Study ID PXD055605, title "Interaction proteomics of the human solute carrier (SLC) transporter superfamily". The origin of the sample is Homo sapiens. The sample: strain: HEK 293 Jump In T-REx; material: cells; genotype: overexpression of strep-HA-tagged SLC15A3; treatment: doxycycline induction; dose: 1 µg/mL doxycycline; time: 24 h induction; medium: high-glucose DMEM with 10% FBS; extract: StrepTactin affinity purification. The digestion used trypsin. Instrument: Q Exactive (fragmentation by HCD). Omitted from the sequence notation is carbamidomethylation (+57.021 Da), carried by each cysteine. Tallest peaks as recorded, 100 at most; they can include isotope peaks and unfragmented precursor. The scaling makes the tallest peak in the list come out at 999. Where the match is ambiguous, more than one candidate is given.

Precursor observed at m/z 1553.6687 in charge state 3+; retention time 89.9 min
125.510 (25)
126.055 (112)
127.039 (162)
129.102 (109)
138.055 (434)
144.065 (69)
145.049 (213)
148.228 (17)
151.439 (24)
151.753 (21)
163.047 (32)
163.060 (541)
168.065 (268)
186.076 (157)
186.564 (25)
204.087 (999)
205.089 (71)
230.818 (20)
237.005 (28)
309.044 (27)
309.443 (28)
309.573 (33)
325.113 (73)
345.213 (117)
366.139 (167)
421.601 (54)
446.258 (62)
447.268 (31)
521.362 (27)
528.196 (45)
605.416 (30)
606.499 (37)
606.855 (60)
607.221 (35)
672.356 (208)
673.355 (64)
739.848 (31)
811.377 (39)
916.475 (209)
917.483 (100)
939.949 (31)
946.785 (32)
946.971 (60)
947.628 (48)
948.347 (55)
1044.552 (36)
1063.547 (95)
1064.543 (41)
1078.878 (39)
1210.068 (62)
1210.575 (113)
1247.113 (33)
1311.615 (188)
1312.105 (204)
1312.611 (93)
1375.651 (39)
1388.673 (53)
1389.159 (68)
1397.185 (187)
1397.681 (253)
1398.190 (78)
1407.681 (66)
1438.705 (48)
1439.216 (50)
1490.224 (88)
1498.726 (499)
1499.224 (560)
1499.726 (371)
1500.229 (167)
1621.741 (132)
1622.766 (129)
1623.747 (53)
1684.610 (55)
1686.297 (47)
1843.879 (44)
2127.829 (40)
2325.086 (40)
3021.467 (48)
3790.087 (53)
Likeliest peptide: VFKPPSSTEALN[Glycan:HexNAc2Hex9]DSQEFPFPETPTK as its M+1 isotope [90%]
Modifications: an N-glycan of composition HexNAc2Hex9 on N12; Matched intensity: 61%; Source protein: Membralin (TMEM259, Q4ZIN3); Position in protein: 178-202; Order not fixed by the main ion series: V1-K3, P4-D13, S14-E16, P18-F19, P20-E21, P23-K25
Assignments: 129.10 = y1-H2O, 138.06 = ox HexNAc fragment, 144.07 = ox HexNAc fragment, 168.07 = ox HexNAc-2H2O, 186.08 = ox HexNAc-H2O, 204.09 = ox HexNAc, 205.09 = ox HexNAc M+1, 345.21 = y3, 366.14 = ox HexHexNAc, 446.26 = y4, 528.20 = ox Hex2HexNAc, 672.36 = y6, 673.36 = y6 M+1, 916.48 = y8, 917.48 = y8 M+1, 1063.55 = y9, 1064.54 = y9 M+1, 1210.07 = y22++, 1210.58 = y22++ M+1, 1397.19 = Y0++, 1397.68 = Y0++ M+1, 1398.19 = Y0++ M+2, 1407.68 = y12, 1498.73 = Y1++, 1499.22 = Y1++ M+1, 1499.73 = Y1++ M+2, 1500.23 = Y1++ M+3